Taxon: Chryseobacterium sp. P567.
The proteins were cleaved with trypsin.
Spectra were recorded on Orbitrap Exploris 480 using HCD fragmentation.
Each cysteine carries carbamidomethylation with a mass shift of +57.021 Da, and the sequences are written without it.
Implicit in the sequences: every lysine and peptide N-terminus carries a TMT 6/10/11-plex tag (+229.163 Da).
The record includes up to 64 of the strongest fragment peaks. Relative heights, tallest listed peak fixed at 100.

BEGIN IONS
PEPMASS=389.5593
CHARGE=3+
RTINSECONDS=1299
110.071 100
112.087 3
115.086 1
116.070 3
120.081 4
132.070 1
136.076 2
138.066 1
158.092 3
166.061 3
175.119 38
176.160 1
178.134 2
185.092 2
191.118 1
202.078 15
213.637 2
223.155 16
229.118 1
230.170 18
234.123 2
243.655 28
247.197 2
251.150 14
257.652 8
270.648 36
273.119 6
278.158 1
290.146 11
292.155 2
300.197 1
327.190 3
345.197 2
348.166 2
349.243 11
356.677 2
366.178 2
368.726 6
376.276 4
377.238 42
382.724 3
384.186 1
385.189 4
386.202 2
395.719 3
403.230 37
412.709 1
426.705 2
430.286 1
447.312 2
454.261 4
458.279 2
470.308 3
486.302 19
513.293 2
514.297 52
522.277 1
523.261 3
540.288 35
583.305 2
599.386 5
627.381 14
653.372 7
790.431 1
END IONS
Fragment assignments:
| m/z | ion |
|---|---|
| 175.119 | y1 |
| 290.146 | y2 |
| 403.230 | y3 |
| 540.288 | y4 |
| 270.648 | y4^2 |
| 653.372 | y5 |
| 327.190 | y5^2 |
| 790.431 | y6 |
| 395.719 | y6^2 |
| 377.238 | b1 |
| 514.297 | b2 |
| 257.652 | b2^2 |
| 627.381 | b3 |
| 382.724 | b4^2 |
| 158.092 | y1-NH3 |
| 273.119 | y2-NH3 |
| 386.202 | y3-NH3 |
| 522.277 | y4-H2O |
| 523.261 | y4-NH3 |
| 349.243 | a1 |
| 486.302 | a2 |
| 599.386 | a3 |
| 223.155 | int. HL-CO |
| 229.118 | int. ID |
| 251.150 | int. HL |
| 366.178 | int. HID |
| 110.071 | imm. H |
| 112.087 | imm. R-NH3 |
| 120.081 | imm. F |
| 230.170 | tag ion |
First choice: FHLHIDR (0.99)
Modifications: only the fixed ones; Calculated monoisotopic mass: 1165.6559 Da; Observed mass: 1165.656 Da; Residues the ladder does not order: none